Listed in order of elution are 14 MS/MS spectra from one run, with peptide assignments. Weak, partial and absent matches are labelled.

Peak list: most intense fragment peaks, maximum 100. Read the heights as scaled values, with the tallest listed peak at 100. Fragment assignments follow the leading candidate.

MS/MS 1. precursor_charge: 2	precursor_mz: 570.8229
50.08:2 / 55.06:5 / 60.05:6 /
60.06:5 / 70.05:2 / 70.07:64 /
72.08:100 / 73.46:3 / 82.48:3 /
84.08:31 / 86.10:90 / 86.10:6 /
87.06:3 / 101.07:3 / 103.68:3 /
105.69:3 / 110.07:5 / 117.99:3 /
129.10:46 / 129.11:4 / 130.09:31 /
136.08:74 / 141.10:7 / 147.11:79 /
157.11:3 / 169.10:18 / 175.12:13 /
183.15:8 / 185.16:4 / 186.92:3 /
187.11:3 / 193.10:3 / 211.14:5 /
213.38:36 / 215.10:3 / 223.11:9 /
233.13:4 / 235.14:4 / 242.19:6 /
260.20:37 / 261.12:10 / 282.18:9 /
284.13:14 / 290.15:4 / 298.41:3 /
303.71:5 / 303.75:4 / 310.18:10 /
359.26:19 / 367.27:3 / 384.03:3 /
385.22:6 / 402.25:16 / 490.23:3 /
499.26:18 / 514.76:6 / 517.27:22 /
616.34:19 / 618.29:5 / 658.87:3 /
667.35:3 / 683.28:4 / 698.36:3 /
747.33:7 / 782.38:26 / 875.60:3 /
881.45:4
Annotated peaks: 147.11 [y1+ +K], 260.20 [y2+ +L], 359.26 [y3+ +V], 385.22 [b3+ +RVE], 499.26 [b4+ +N], 667.35 [b6+ +PA], 782.38 [b7+ +D], 881.45 [b8+ +V], 129.10 [y1-H2O+], 130.09 [y1-NH3+], 242.19 [y2-H2O+], 290.15 [b5-NH3++], 129.11 [a1+], 141.10 [internal PA-CO], 169.10 [internal PA], 187.11 [internal DV-CO], 215.10 [internal DV], 284.13 [internal PAD], 70.07 [imm(P)], 72.08 [imm(V)], 84.08 [imm(K-NH3)], 86.10 [imm(L/I)], 87.06 [imm(N)]
Matches:
1. RVENPADVLK, probability 99%
Bonds covered: 6 of 9 | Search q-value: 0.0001
Probably mixed in: LPAIEQAEDR (2+), giving 175.12 [y1+], 282.18 [b3+], 490.23 [y4+], 618.29 [y5+], 747.33 [y6+]

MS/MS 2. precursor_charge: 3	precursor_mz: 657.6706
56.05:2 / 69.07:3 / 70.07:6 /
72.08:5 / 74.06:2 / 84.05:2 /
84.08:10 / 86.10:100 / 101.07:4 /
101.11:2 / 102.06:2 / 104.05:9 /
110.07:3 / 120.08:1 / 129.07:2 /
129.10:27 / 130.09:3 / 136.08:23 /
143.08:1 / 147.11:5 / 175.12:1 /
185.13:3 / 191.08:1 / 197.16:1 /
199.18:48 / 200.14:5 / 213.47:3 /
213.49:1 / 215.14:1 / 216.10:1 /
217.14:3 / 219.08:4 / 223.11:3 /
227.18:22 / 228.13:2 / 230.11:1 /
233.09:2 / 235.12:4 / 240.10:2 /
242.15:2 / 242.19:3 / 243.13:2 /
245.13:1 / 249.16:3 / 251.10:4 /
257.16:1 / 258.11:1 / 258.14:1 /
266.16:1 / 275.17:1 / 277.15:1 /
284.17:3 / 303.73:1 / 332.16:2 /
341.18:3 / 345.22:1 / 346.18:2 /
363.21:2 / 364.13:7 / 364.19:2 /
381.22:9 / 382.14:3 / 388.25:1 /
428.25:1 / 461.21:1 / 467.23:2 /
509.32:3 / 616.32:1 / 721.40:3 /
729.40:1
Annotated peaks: 147.11 [y1+ +K], 74.06 [y1++], 284.17 [y2+ +H], 381.22 [y3+ +P], 509.32 [y4+ +K], 227.18 [b2+ +IL], 721.40 [b6+], 129.10 [y1-H2O+], 130.09 [y1-NH3+], 266.16 [y2-H2O+], 363.21 [y3-H2O+], 199.18 [a2+], 191.08 [internal SM-CO], 215.14 [internal IE-CO], 216.10 [internal NT], 217.14 [internal MI-CO], 219.08 [internal SM], 223.11 [internal YS-CO], 230.11 [internal EQ-CO], 233.09 [internal YS-H2O], 235.12 [internal PH], 240.10 [internal EQ-H2O], 243.13 [internal IE], 245.13 [internal MI], 249.16 [internal LY-CO], 251.10 [internal YS], 258.11 [internal EQ], 277.15 [internal LY], 332.16 [internal SMI], 341.18 [internal PDK], 346.18 [internal LYS-H2O], 364.13 [internal YSM-H2O], 364.19 [internal LYS], 382.14 [internal YSM], 461.21 [internal SMIE], 70.07 [imm(P)], 84.05 [imm(E-H2O)], 84.08 [imm(K-NH3)], 86.10 [imm(L/I)], 101.07 [imm(Q)], 101.11 [imm(K)], 102.06 [imm(E)], 104.05 [imm(M)], 110.07 [imm(H)], 136.08 [imm(Y)]
Matches:
1. ILYSMIEQGNTPDKPHK, probability 90%
Bonds covered: 6 of 16 | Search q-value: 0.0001 | Protein: DNA gyrase subunit A (gyrA, A0A3F3H0R1) | Species: Fructobacillus tropaeoli

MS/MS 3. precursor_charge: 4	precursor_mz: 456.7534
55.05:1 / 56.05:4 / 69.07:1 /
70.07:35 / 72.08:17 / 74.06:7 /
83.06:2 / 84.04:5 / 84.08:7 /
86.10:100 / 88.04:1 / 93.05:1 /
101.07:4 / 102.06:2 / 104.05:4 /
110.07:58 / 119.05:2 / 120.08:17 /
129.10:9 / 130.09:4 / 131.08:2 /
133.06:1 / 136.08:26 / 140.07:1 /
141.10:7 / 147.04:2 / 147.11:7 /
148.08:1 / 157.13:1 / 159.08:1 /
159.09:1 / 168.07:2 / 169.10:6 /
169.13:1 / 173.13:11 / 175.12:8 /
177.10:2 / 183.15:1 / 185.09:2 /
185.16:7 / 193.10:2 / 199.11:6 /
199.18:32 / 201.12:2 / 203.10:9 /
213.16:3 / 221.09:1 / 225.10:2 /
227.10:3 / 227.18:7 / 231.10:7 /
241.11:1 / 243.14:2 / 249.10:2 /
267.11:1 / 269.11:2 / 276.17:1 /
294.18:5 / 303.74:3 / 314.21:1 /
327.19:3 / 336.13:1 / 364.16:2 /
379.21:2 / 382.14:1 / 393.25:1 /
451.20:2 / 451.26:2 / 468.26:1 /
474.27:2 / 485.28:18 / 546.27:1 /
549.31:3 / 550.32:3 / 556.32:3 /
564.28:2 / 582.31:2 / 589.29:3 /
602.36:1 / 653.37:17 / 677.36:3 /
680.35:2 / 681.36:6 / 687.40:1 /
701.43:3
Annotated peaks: 175.12 [y1+ +R], 485.28 [y4+ +PVN], 243.14 [y4++], 556.32 [y5+ +A], 653.37 [y6+ +P], 327.19 [y6++], 227.18 [b2+ +LL], 677.36 [b6+], 468.26 [y4-NH3+], 199.18 [a2+], 141.10 [internal PA-CO], 169.10 [internal PA], 173.13 [internal SI-CO], 199.11 [internal PE-CO], 201.12 [internal SI], 225.10 [internal HS], 227.10 [internal PE], 241.11 [internal MH-CO], 249.10 [internal EH-H2O], 267.11 [internal EH], 269.11 [internal MH], 314.21 [internal SII], 364.16 [internal PEH], 451.20 [internal PEHS], 70.07 [imm(P)], 72.08 [imm(V)], 84.04 [imm(E-H2O)], 86.10 [imm(L/I)], 102.06 [imm(E)], 104.05 [imm(M)], 110.07 [imm(H)]
Matches:
1. LLPEHSIIMHPAPVNR, probability 90%
Bonds covered: 6 of 15 | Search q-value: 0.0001 | Protein: Aspartate carbamoyltransferase (pyrB, A0ABN9YWI0) | Species: Fructobacillus tropaeoli

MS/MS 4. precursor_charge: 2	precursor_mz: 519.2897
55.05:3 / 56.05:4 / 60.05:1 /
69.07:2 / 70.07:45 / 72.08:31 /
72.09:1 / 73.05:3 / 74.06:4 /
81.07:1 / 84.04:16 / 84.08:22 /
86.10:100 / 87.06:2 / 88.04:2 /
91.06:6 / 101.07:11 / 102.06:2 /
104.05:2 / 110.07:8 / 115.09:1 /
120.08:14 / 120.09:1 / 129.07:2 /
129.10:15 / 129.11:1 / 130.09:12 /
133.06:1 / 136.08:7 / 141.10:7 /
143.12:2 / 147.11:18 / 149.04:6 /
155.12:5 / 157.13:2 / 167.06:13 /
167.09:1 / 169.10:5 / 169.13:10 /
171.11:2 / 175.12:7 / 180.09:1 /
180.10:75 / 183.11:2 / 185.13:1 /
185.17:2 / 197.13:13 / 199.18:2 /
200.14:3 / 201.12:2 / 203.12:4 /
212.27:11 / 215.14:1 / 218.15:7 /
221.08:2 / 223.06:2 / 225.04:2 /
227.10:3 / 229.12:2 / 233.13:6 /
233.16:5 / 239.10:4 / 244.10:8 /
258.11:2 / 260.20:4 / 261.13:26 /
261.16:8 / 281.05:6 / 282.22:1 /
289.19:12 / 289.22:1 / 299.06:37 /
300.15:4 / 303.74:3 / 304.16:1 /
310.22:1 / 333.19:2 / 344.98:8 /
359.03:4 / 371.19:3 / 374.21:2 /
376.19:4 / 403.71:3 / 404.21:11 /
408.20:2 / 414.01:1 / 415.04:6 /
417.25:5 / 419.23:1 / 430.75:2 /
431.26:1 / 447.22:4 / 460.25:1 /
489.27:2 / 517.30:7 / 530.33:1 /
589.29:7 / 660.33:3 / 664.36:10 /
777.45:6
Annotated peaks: 147.11 [y1+ +K], 218.15 [y2+ +A], 289.19 [y3+ +A], 404.21 [y4+ +D], 517.30 [y5+ +I], 664.36 [y6+ +F], 777.45 [y7+ +I], 261.13 [b2+ +LM(+15.99)], 374.21 [b3+ +I], 129.10 [y1-H2O+], 130.09 [y1-NH3+], 200.14 [y2-H2O+], 201.12 [y2-NH3+], 197.13 [b2-CH4SO+], 310.22 [b3-CH4SO+], 233.13 [a2+], 258.11 [internal DAA], 300.15 [internal IDA], 371.19 [internal IDAA], 376.19 [internal FID], 408.20 [internal M(+15.99)IF], 447.22 [internal FIDA], 489.27 [internal IFID], 84.08 [imm(K-NH3)], 86.10 [imm(L/I)], 88.04 [imm(D)], 104.05 [imm(M)], 120.08 [imm(F)]
Matches:
1. LM(+15.99)IFIDAAK, probability 99%
Bonds covered: 7 of 8 | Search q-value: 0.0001

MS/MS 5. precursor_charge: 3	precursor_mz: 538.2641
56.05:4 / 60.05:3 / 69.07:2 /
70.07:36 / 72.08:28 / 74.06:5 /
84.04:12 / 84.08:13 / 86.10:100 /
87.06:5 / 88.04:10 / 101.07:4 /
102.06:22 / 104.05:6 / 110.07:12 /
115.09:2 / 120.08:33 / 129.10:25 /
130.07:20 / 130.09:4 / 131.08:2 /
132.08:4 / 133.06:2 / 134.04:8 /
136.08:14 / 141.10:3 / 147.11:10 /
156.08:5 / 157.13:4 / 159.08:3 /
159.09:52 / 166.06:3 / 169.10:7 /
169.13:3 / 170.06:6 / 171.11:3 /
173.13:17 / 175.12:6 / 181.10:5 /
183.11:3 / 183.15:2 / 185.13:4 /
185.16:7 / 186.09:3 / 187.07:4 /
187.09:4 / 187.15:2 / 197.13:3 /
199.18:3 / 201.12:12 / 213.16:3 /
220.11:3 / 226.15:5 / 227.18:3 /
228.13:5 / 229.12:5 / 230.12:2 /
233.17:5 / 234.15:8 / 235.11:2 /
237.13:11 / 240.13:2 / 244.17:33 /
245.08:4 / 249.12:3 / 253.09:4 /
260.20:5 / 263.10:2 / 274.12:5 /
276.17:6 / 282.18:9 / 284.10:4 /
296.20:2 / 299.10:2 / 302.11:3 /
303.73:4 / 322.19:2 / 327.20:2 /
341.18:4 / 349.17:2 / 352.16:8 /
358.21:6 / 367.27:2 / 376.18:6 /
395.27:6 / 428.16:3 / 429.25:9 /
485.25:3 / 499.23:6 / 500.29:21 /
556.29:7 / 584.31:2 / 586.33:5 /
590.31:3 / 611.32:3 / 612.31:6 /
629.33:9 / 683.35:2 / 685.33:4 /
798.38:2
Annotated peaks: 147.11 [y1+ +K], 74.06 [y1++], 244.17 [y2+ +P], 358.21 [y3+ +N], 429.25 [y4+ +A], 500.29 [y5+ +A], 629.33 [y6+ +E], 237.13 [b2+ +VH], 352.16 [b3+ +D], 499.23 [b4+ +F], 612.31 [b5+ +L], 683.35 [b6+ +A], 798.38 [b7+ +D], 129.10 [y1-H2O+], 130.09 [y1-NH3+], 226.15 [y2-H2O+], 341.18 [y3-NH3+], 611.32 [y6-H2O+], 157.13 [internal LA-CO], 159.08 [internal AD-CO], 185.13 [internal LA], 186.09 [internal AN], 187.07 [internal AD], 235.11 [internal DF-CO], 253.09 [internal HD], 263.10 [internal DF], 274.12 [internal DW-CO], 302.11 [internal DW], 376.18 [internal DFL], 70.07 [imm(P)], 72.08 [imm(V)], 84.04 [imm(E-H2O)], 84.08 [imm(K-NH3)], 86.10 [imm(L/I)], 87.06 [imm(N)], 88.04 [imm(D)], 102.06 [imm(E)], 110.07 [imm(H)], 120.08 [imm(F)], 159.09 [imm(W)]
Matches:
1. VHDFLADWEAANPK, probability 99%
Bonds covered: 12 of 13 | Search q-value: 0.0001

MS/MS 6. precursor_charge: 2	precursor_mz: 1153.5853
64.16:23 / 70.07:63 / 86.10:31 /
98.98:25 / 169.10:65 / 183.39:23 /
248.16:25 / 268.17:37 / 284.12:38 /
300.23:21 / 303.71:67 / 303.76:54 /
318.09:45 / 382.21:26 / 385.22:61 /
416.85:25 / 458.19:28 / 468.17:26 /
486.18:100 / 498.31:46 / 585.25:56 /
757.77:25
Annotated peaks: 248.16 [y2+ +TK], 385.22 [y3+ +H], 498.31 [y4+ +I], 318.09 [b3+ +SDD], 486.18 [b5+ +PA], 585.25 [b6+ +V], 468.17 [b5-H2O+], 458.19 [a5+], 169.10 [internal PA], 268.17 [internal PAV], 284.12 [internal DPA], 382.21 [internal PAVN], 70.07 [imm(P)], 86.10 [imm(L/I)]
Matches:
1. SDDPAVNQEDIQLGNLVIHTK, probability 90%
Bonds covered: 6 of 20 | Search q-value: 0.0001 | Protein: Transcriptional regulatory protein WalR (FTRO_0080290, A0A3F3HB24) | Species: Fructobacillus tropaeoli

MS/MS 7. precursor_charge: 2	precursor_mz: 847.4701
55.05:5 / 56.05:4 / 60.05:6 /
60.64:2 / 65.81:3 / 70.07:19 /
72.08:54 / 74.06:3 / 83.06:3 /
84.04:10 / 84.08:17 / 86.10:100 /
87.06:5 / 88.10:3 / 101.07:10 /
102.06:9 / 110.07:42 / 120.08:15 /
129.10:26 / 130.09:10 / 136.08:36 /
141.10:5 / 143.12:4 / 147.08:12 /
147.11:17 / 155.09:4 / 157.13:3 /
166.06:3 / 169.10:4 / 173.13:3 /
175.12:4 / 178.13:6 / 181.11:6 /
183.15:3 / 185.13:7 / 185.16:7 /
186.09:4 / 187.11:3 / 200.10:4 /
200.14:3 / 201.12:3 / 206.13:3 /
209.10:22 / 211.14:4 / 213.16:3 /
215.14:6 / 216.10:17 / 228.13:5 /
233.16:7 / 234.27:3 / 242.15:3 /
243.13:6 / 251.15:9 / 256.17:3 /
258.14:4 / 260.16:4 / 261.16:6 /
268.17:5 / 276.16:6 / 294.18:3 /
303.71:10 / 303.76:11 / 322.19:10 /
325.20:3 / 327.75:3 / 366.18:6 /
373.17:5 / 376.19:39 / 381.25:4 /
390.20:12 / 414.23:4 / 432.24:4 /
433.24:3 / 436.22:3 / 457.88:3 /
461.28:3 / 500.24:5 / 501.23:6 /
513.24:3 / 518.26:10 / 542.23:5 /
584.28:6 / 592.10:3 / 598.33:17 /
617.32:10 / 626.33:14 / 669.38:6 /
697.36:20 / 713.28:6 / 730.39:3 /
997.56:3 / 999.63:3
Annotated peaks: 147.11 [y1+ +K], 276.16 [y2+ +E], 390.20 [y3+ +N], 518.26 [y4+ +Q], 617.32 [y5+ +V], 997.56 [y9+], 261.16 [b2+ +LF], 376.19 [b3+ +D], 626.33 [b5+ +LH], 697.36 [b6+ +A], 129.10 [y1-H2O+], 130.09 [y1-NH3+], 258.14 [y2-H2O+], 373.17 [y3-NH3+], 500.24 [y4-H2O+], 501.23 [y4-NH3+], 233.16 [a2+], 598.33 [a5+], 141.10 [internal AP-CO], 169.10 [internal AP], 181.11 [internal HA-CO], 185.16 [internal IV-CO], 200.14 [internal VQ-CO], 209.10 [internal HA], 213.16 [internal IV], 228.13 [internal VQ], 251.15 [internal LH], 268.17 [internal PGI], 322.19 [internal LHA], 366.18 [internal DLH], 381.25 [internal PGII], 513.24 [internal FDLH], 70.07 [imm(P)], 72.08 [imm(V)], 84.04 [imm(E-H2O)], 84.08 [imm(K-NH3)], 86.10 [imm(L/I)], 87.06 [imm(N)], 101.07 [imm(Q)], 102.06 [imm(E)], 110.07 [imm(H)], 120.08 [imm(F)]
Matches:
1. LFDLHAPGIIVQNEK, probability 99%
Bonds covered: 9 of 14 | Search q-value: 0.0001 | Protein: DNA-directed RNA polymerase subunit beta' (rpoC, A0A3F3H2A3) | Species: Fructobacillus tropaeoli

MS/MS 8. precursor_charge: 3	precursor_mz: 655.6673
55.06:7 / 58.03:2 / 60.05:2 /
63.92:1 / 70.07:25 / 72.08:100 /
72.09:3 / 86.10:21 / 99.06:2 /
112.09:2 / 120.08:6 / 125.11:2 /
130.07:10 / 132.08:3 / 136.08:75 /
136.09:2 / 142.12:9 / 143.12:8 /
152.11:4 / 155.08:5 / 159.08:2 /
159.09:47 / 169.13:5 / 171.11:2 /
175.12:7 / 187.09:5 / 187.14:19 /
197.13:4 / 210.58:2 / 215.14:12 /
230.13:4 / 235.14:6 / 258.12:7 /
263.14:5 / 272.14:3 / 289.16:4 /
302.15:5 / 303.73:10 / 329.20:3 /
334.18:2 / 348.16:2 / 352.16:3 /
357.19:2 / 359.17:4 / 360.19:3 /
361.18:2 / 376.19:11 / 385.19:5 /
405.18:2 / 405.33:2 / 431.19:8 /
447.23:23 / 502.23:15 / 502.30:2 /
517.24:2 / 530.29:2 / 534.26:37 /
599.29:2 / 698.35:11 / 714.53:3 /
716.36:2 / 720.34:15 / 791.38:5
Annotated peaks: 175.12 [y1+ +R], 289.16 [y2+ +N], 376.19 [y3+ +S], 447.23 [y4+ +A], 534.26 [y5+ +S], 720.34 [y6+ +W], 791.38 [y7+ +A], 215.14 [b2+ +LT], 716.36 [b7+], 272.14 [y2-NH3+], 359.17 [y3-NH3+], 517.24 [y5-NH3+], 352.16 [y6-NH3++], 197.13 [b2-H2O+], 698.35 [b7-H2O+], 187.14 [a2+], 143.12 [internal VA-CO], 155.08 [internal PG], 159.08 [internal SA], 171.11 [internal VA], 230.13 [internal AW-CO], 235.14 [internal VY-CO], 258.12 [internal AW], 263.14 [internal VY], 302.15 [internal PGF], 334.18 [internal YVA], 348.16 [internal FEA], 357.19 [internal VAW], 360.19 [internal PVY], 405.18 [internal GFEA], 431.19 [internal PGFE], 502.23 [internal PGFEA], 60.05 [imm(S)], 70.07 [imm(P)], 72.08 [imm(V)], 86.10 [imm(L/I)], 112.09 [imm(R-NH3)], 120.08 [imm(F)], 136.08 [imm(Y)], 159.09 [imm(W)]
Matches:
1. LTPGFEAPVYVAWSASNR, probability 99%
Bonds covered: 9 of 17 | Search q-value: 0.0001 | Protein: Glutamine synthetase (FTRO_0021440, A0A3F3GY18) | Species: Fructobacillus tropaeoli

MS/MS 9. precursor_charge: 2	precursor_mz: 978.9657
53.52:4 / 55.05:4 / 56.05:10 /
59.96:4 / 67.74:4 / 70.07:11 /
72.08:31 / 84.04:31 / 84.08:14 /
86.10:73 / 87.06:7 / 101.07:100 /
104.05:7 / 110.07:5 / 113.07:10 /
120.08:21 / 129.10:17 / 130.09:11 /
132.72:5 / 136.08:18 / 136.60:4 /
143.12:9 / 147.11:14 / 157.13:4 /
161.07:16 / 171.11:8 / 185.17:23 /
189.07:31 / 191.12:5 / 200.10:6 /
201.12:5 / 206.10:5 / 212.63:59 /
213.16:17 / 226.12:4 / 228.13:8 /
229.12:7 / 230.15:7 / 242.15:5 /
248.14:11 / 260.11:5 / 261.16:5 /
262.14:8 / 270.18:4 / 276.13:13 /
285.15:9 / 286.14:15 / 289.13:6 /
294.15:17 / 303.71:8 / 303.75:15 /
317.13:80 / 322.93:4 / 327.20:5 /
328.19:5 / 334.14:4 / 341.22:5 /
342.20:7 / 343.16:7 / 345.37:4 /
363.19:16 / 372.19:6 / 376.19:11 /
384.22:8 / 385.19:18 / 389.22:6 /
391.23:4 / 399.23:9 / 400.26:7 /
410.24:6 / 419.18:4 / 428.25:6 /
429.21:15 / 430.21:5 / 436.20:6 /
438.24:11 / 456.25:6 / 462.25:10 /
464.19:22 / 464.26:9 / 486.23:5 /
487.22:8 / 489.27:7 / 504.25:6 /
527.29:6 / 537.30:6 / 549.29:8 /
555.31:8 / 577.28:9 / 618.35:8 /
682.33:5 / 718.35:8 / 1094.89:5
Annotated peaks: 147.11 [y1+ +K], 294.15 [y2+ +M(+15.99)], 464.26 [y4+ +GL], 189.07 [b2+ +GM], 317.13 [b3+ +Q], 464.19 [b4+ +F], 577.28 [b5+ +L], 129.10 [y1-H2O+], 130.09 [y1-NH3+], 230.15 [y2-CH4SO+], 389.22 [y3-H2O+], 400.26 [y4-CH4SO+], 161.07 [a2+], 289.13 [a3+], 436.20 [a4+], 549.29 [a5+], 342.20 [internal LDL], 376.19 [internal FLD], 489.27 [internal FLDL], 504.25 [internal QFLD], 84.04 [imm(E-H2O)], 84.08 [imm(K-NH3)], 86.10 [imm(L/I)], 87.06 [imm(N)], 101.07 [imm(Q)], 104.05 [imm(M)], 120.08 [imm(F)]
Matches:
1. GMQFLDLIQEGNM(+15.99)GLM(+15.99)K, probability 90%
Bonds covered: 7 of 16 | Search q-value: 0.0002 | Protein: RNA polymerase sigma factor SigA (sigA, A0A3F3GWJ7) | Species: Fructobacillus tropaeoli

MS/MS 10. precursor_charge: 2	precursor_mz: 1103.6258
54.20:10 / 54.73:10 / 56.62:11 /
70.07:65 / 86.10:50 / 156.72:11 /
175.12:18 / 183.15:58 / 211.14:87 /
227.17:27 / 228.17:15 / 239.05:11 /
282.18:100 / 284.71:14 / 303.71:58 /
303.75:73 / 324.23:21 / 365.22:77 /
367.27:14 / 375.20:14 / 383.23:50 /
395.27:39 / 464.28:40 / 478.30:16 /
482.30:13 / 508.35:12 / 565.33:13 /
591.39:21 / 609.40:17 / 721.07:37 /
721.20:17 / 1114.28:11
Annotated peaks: 175.12 [y1+ +R], 375.20 [y3+ +AE], 227.17 [b2+ +LL], 324.23 [b3+ +P], 508.35 [b5+ +LA], 609.40 [b6+ +T], 591.39 [b6-H2O+], 282.18 [internal PLA], 383.23 [internal PLAT], 395.27 [internal LPLA], 70.07 [imm(P)], 86.10 [imm(L/I)]
Matches:
1. LLPLATVTTPNLNEGLALAER, probability 90%
Bonds covered: 6 of 20 | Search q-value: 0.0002

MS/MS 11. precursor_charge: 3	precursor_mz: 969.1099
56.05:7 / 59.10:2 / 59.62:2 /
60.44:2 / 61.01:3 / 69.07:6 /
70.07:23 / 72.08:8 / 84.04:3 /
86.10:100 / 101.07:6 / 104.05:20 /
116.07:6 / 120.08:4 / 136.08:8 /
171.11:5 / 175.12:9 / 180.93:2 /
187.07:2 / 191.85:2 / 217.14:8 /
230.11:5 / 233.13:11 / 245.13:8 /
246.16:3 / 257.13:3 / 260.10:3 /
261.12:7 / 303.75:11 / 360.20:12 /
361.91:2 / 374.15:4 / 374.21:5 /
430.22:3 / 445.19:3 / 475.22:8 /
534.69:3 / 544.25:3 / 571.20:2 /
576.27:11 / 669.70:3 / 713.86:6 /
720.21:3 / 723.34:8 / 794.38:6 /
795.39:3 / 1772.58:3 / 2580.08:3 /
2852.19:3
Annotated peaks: 175.12 [y1+ +R], 246.16 [y2+ +A], 360.20 [y3+ +N], 475.22 [y4+ +D], 576.27 [y5+ +T], 723.34 [y6+ +F], 794.38 [y7+ +A], 171.11 [b2+ +VA], 544.25 [b5+ +MQN], 187.07 [internal GE], 217.14 [internal IM-CO], 230.11 [internal TQ], 233.13 [internal PY-CO], 245.13 [internal IM], 260.10 [internal MQ], 261.12 [internal PY], 374.15 [internal MQN], 374.21 [internal PYI], 70.07 [imm(P)], 72.08 [imm(V)], 84.04 [imm(E-H2O)], 86.10 [imm(L/I)], 101.07 [imm(Q)], 104.05 [imm(M)], 120.08 [imm(F)], 136.08 [imm(Y)]
Matches:
1. VAMQNSGEFDPYIMIADTQAFTDNAR, probability 90%
Bonds covered: 9 of 25 | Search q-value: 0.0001 | Protein: Tryptophan--tRNA ligase (R53137_KAKDMLNK_00957, A0ABM9MVX5) | Species: Fructobacillus tropaeoli

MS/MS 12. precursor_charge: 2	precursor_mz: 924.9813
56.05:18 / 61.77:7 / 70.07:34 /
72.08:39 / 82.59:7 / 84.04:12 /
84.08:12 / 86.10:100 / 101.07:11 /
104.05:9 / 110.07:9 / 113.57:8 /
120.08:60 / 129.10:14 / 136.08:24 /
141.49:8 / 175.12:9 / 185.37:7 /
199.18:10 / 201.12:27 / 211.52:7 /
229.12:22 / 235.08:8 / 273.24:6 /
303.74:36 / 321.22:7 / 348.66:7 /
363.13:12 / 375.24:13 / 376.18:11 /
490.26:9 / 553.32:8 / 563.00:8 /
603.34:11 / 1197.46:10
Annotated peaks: 175.12 [y1+ +R], 375.24 [y3+ +SL], 490.26 [y4+ +D], 603.34 [y5+ +L], 229.12 [b2+ +DI], 376.18 [b3+ +F], 201.12 [a2+], 235.08 [internal SM(+15.99)], 363.13 [internal SM(+15.99)GA], 70.07 [imm(P)], 72.08 [imm(V)], 84.04 [imm(Q-NH3)], 86.10 [imm(L/I)], 101.07 [imm(Q)], 104.05 [imm(M)], 120.08 [imm(F)]
Matches:
1. DIFSM(+15.99)GAQPIAVLDSLR, probability 90%
Bonds covered: 6 of 16 | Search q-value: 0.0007 | Protein: Phosphoribosylformylglycinamidine synthase subunit PurL (purL, A0A3F3HD20) | Species: Fructobacillus tropaeoli

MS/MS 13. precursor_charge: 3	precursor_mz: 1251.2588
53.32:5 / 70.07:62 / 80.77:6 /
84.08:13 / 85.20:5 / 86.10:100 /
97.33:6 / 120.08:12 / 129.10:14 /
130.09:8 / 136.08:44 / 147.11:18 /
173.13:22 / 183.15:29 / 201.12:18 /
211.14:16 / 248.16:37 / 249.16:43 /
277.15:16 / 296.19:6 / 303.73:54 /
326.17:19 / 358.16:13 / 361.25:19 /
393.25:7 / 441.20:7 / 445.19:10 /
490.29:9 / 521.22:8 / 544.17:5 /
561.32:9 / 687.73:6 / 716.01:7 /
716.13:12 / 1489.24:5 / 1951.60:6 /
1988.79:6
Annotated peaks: 147.11 [y1+ +K], 248.16 [y2+ +T], 361.25 [y3+ +I], 490.29 [y4+ +E], 561.32 [y5+ +A], 277.15 [b2+ +YL], 521.22 [b4+ +ED], 129.10 [y1-H2O+], 130.09 [y1-NH3+], 249.16 [a2+], 173.13 [internal IS-CO], 183.15 [internal PI-CO], 201.12 [internal IS], 211.14 [internal PI], 326.17 [internal DPI], 358.16 [internal LED], 441.20 [internal DPID], 445.19 [internal SIED], 70.07 [imm(P)], 84.08 [imm(K-NH3)], 86.10 [imm(L/I)], 136.08 [imm(Y)]
Matches:
1. YLEDLADRYPIISIEDPIDENNWDDWAEITK, probability 60%
2. anything else, probability 40%

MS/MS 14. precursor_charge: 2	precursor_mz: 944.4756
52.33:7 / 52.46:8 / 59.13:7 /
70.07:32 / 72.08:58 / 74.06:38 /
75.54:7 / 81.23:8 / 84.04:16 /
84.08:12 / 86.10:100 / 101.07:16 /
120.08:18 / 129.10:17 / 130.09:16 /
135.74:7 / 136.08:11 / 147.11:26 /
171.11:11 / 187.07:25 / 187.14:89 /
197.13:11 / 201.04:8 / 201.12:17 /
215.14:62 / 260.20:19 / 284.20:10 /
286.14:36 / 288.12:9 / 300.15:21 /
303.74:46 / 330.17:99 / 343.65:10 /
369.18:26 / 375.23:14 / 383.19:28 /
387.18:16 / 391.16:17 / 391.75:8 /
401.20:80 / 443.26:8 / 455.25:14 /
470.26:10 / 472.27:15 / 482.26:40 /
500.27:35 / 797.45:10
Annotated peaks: 147.11 [y1+ +K], 260.20 [y2+ +I], 375.23 [y3+ +D], 215.14 [b2+ +TL], 330.17 [b3+ +D], 401.20 [b4+ +A], 500.27 [b5+ +V], 129.10 [y1-H2O+], 130.09 [y1-NH3+], 197.13 [b2-H2O+], 383.19 [b4-H2O+], 482.26 [b5-H2O+], 74.06 [a1+], 187.14 [a2+], 472.27 [a5+], 171.11 [internal AV], 187.07 [internal DA], 284.20 [internal AVI], 286.14 [internal DAV], 300.15 [internal LDA], 72.08 [imm(V)], 84.04 [imm(E-H2O)], 84.08 [imm(K-NH3)], 86.10 [imm(L/I)], 101.07 [imm(Q)], 120.08 [imm(F)], 136.08 [imm(Y)]
Matches:
1. TLDAVIAYFDQFEDIK, probability 90%
Bonds covered: 7 of 15 | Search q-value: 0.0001 | Protein: Fructokinase (FTRO_0070900, A0A3F3H2T3) | Species: Fructobacillus tropaeoli

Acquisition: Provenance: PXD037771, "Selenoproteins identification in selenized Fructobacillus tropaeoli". organism=Fructobacillus tropaeoli. Experimental condition: strain: CRL 2034; material: cell-free extract; medium: MRSf; time: 24 h growth; extract: size-exclusion chromatography selenium peak fraction, trypsin digest. Proteins were cut into peptides with trypsin. MS2 spectra: HCD, acquired on Q Exactive HF.